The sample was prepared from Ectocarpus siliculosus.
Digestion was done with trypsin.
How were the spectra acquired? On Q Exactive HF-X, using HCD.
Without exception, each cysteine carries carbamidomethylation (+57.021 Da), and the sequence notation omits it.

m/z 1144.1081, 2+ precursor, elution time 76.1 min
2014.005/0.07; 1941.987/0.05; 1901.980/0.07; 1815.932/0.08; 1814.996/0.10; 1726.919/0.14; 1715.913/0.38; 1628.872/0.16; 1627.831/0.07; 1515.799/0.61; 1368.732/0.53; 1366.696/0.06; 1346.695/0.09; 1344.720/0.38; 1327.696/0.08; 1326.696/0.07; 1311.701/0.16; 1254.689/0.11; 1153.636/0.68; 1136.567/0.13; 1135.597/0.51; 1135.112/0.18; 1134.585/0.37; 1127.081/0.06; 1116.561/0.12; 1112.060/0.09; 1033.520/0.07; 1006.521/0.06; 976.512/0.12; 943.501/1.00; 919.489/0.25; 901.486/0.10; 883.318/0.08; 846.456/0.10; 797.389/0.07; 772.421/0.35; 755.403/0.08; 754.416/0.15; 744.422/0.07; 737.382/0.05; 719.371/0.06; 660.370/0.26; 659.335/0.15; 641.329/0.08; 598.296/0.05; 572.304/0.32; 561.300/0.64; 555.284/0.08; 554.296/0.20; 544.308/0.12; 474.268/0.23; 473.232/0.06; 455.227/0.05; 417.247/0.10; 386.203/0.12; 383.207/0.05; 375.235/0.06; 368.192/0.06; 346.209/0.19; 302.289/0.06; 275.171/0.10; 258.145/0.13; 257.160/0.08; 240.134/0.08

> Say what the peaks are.
y2 +QK = 275.171, y3 +A = 346.209, y4 +A = 417.247, y5 +G = 474.268, y6 +S = 561.300, y7 +V = 660.370, y8 +W = 846.456, y9 +P = 943.501, y11 +PL = 1153.636, y12 +T = 1254.689, y13 +G = 1311.701, y14 +G = 1368.732, y15 +F = 1515.799, y16 +I = 1628.872, y17 +S = 1715.913, y18 +V = 1814.996, b2 +KE = 258.145, b3 +Q = 386.203, b4 +S = 473.232, b5 +V = 572.304, b6 +S = 659.335, b7 +I = 772.421, b8 +F = 919.489, b9 +G = 976.512, b10 +G = 1033.520, b11 +T = 1134.585, b13 +PL = 1344.720, b15 +PW = 1627.831, b16 +V = 1726.919, b19 +SGA = 1941.987, y2-18 = 257.160, y20-18^2 = 1006.521, b2-18 = 240.134, b3-18 = 368.192, b4-18 = 455.227, b5-18 = 554.296, b5-17 = 555.284, b6-18 = 641.329, b7-18 = 754.416, b7-17 = 755.403, b8-18 = 901.486, b11-18 = 1116.561, b13-18 = 1326.696, b13-17 = 1327.696, a5 = 544.308, a7 = 744.422, prec-18^2 = 1135.112, prec-17^2 = 1135.597, int PWV = 383.207, int PWVSGA = 598.296

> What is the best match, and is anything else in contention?
  KEQSVSIFGGTPLPWVSGAAQK, probability 99%

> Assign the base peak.
The ion observed at m/z 943.501 is y9. It represents the last 9 residues (PWVSGAAQK), charge 1+.